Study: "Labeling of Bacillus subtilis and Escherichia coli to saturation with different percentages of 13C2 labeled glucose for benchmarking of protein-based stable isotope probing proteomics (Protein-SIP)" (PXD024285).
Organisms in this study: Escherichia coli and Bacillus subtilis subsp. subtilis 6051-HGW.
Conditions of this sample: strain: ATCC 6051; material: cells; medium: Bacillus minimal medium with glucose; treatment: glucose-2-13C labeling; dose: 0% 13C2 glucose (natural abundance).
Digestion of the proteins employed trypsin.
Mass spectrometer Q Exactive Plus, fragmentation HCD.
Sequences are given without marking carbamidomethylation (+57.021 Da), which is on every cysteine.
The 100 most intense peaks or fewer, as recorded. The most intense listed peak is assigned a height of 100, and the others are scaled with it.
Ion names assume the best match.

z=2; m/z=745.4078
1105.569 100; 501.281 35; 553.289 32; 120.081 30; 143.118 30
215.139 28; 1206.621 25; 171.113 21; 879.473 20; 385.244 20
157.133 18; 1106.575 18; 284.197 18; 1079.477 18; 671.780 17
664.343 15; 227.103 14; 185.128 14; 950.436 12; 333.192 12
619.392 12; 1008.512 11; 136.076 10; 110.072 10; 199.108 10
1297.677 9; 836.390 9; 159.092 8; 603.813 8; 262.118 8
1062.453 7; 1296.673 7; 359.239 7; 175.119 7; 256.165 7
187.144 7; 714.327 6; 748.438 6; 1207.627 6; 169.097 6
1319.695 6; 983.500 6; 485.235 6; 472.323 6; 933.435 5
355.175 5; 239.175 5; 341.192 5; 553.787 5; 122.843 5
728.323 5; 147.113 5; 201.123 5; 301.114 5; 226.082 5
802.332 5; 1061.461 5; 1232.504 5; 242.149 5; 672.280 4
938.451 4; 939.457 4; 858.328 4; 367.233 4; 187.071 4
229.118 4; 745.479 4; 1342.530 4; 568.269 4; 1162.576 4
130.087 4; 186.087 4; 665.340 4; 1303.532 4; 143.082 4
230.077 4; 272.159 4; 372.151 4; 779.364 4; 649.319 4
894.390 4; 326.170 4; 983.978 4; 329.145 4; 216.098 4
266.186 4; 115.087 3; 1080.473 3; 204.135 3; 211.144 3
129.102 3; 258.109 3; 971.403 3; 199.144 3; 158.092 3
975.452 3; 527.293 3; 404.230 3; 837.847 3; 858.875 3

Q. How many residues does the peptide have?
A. It has 13 residues.

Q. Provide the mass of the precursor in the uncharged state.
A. M = (m/z − 1.00728) × 2 = 1488.801 Da.

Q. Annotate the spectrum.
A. 175.119 y1 | 359.239 y3 | 472.323 y4 | 619.392 y5 | 748.438 y6 | 879.473 y7 | 1008.512 y8 | 1105.569 y9 | 553.289 y9^2 | 1206.621 y10 | 603.813 y10^2 | 1319.695 y11 | 171.113 b2 | 284.197 b3 | 385.244 b4 | 158.092 y1-17 | 266.186 b3-18 | 367.233 b4-18 | 1297.677 b12-18 | 143.118 a2 | 187.144 internal IT-28 | 199.108 internal TP | 215.139 internal IT | 227.103 internal PE | 120.081 F immonium | 553.787 y9^2+i | 1106.575 y9+i | 1207.627 y10+i

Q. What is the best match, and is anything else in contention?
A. GIITPEMEFIAIR
Confidence: confident
Competing matches: -
Another precursor seems to contribute: IAGENPDYHTEDLFNAIENGDYPAWK, 4+, precursor 745.59. Ions: 147.113 y1 | 185.128 b2 | 242.149 b3 | 333.192 y2 | 404.230 y3 | 485.235 b5 | 501.281 y4 | 664.343 y5 | 836.390 y7 | 950.436 y8 | 1079.477 y9